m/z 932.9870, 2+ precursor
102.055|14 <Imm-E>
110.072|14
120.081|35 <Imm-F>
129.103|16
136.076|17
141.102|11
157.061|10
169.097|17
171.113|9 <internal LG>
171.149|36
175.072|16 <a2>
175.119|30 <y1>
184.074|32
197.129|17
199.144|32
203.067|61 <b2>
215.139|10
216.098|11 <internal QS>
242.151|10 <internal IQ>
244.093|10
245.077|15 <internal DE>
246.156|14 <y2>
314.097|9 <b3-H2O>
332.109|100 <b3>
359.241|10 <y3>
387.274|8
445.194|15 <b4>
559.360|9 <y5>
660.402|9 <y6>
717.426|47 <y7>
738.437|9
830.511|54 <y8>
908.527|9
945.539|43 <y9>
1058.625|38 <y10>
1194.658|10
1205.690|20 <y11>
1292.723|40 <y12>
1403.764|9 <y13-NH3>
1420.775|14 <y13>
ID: SDEIQSFLDLGTSLLAR
Posterior probability: 0.99
PTMs: none; Molecular formula: C81H133N21O29; Precursor mass error: +0.9 ppm; Bonds covered: 14 of 16; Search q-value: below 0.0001; From protein: E3 ubiquitin-protein ligase listerin (rkr-1, Q7S834); Protein's organism: Neurospora crassa; Observed mass: 1863.959 Da

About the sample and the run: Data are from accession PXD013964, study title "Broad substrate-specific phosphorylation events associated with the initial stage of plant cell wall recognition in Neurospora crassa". Source species: Neurospora crassa. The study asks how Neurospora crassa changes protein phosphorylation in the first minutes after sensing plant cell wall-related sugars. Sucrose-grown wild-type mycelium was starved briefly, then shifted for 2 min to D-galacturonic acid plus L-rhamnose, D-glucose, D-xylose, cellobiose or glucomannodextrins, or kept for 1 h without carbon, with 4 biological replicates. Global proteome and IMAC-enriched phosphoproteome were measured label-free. Sample details: strain: FGSC 2489; genotype: wild type; medium: Vogel's salts, pre-grown on 2% sucrose; treatment: D-galacturonic acid + L-rhamnose; dose: 1 mM each; time: 2 minute. The proteins had been digested by trypsin. Analysis was carried out on Q Exactive.